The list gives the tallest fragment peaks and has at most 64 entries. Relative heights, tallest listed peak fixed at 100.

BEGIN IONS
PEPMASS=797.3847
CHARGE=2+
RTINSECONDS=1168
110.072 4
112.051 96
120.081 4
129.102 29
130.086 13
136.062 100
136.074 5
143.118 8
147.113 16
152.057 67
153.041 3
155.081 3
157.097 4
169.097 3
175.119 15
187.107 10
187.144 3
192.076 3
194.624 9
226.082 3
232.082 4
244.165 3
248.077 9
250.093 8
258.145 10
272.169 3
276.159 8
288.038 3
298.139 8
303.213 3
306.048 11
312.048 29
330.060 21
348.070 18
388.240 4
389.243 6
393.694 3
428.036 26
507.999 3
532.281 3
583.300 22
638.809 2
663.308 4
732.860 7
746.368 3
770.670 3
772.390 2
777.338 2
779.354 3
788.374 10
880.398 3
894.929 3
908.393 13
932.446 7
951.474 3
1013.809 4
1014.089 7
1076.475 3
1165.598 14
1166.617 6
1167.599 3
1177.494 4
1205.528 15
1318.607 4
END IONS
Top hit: EYRVDNMPAEIEK
Certainty: 99%
Mods: none
Molecular formula: C68H108N18O24S
Share of listed intensity explained: 20%
Backbone bonds with an ion: 7 of 12
Protein: Glutamyl-tRNA(Gln) amidotransferase subunit A (gatA, B8GZJ5)
Residues: 269-281
Organism: Caulobacter vibrioides
Observed mass: 1592.755 Da
Stretches of unproven order: Y2-D5, N6-M7, P8-A9
Peak identities: y1 at 147.113 | y2 at 276.159 | y3 at 389.243 | y12++ at 732.860 | b5 at 663.308 | b7 at 908.393 | b9 at 1076.475 | b10 at 1205.528 | b11 at 1318.607 | y1-H2O at 129.102 | y1-NH3 at 130.086 | y2-H2O at 258.145 | a7 at 880.398 | precursor-H2O++ at 788.374 | imm Y at 136.074

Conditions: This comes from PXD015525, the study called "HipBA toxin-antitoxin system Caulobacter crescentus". The biological source of the sample is Caulobacter vibrioides NA1000. Sample conditions: strain: NA1000; material: cells; genotype: wild type; time: exponential phase; medium: PYE; extract: SCX fraction, IMAC phosphopeptide enrichment. Proteolytic enzyme: trypsin. Fragmentation: HCD; instrument: Q Exactive.